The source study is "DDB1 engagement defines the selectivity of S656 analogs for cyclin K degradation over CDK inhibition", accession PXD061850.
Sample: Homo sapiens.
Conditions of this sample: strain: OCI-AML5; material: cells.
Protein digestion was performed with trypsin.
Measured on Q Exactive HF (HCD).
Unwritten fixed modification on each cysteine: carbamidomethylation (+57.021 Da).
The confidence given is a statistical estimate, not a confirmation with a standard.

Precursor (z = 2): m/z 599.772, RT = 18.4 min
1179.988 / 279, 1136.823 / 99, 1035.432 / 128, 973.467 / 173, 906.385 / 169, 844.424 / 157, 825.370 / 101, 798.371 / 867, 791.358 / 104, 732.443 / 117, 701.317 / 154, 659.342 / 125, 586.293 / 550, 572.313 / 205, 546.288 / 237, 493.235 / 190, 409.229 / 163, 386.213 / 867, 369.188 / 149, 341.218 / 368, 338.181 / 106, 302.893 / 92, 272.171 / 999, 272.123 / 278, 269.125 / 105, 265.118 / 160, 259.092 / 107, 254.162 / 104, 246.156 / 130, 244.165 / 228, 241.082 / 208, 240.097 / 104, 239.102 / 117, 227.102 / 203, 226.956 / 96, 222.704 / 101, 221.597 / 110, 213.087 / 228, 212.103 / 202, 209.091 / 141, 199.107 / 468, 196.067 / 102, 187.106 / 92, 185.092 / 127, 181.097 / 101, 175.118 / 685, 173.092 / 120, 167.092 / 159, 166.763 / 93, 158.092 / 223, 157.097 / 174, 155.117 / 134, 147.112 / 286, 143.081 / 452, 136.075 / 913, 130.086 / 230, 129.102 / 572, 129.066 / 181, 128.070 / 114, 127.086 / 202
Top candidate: AAEEPDAEPGGR
Match confidence: very high, 99%
Modifications: none
Chemical formula: C48H75N15O21
Intensity explained: 31%
Bonds covered: 7 of 11
Species: Homo sapiens
Precursor neutral mass: 1197.529 Da
Order not shown by the fragments: A7-E8, P9-G11
What each peak is:
1179.988 / 279 (?), 1136.823 / 99 (?), 1035.432 / 128 (?), 973.467 / 173 (?), 906.385 / 169 (?), 844.424 / 157 (?), 825.370 / 101 (?), 798.371 / 867 (y8), 791.358 / 104 (?), 732.443 / 117 (?), 701.317 / 154 (y7), 659.342 / 125 (?), 586.293 / 550 (y6), 572.313 / 205 (?), 546.288 / 237 (?), 493.235 / 190 (?), 409.229 / 163 (?), 386.213 / 867 (y4), 369.188 / 149 (y4-NH3), 341.218 / 368 (?), 338.181 / 106 (?), 302.893 / 92 (?), 272.171 / 999 (?), 272.123 / 278 (b3), 269.125 / 105 (?), 265.118 / 160 (?), 259.092 / 107 (?), 254.162 / 104 (?), 246.156 / 130 (?), 244.165 / 228 (?), 241.082 / 208 (?), 240.097 / 104 (?), 239.102 / 117 (?), 227.102 / 203 (?), 226.956 / 96 (?), 222.704 / 101 (?), 221.597 / 110 (?), 213.087 / 228 (?), 212.103 / 202 (int(PGG)), 209.091 / 141 (?), 199.107 / 468 (?), 196.067 / 102 (?), 187.106 / 92 (?), 185.092 / 127 (?), 181.097 / 101 (?), 175.118 / 685 (y1), 173.092 / 120 (?), 167.092 / 159 (?), 166.763 / 93 (?), 158.092 / 223 (y1-NH3), 157.097 / 174 (?), 155.117 / 134 (?), 147.112 / 286 (?), 143.081 / 452 (b2), 136.075 / 913 (?), 130.086 / 230 (?), 129.102 / 572 (?), 129.066 / 181 (?), 128.070 / 114 (?), 127.086 / 202 (?)